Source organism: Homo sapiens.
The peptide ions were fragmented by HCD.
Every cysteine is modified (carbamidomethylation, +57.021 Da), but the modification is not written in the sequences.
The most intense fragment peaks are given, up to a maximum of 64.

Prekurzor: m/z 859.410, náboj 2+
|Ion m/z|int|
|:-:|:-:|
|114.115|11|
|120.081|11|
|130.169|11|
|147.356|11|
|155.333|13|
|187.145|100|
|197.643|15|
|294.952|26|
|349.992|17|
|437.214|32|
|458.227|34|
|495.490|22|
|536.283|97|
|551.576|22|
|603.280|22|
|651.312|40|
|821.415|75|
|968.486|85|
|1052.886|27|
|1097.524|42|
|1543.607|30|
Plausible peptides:
- TLGDAYEFAVDVRDF | 0.99
Modifications: none
Matched intensity: 73%
Bond coverage: 7 of 14
Protein match: Heat shock protein beta-7 (HSPB7, Q9UBY9)
Location: 77-91
Species: Homo sapiens
Neutral mass: 1716.805 Da
Order not shown by the fragments: T1-A5, A9-V10, R13-F15
Assigned peaks:
187.145 a2
536.283 y4
968.486 y8
821.415 y7
1097.524 y9
651.312 y5
458.227 b5
437.214 y3
603.280 b6-H2O
120.081 immonium F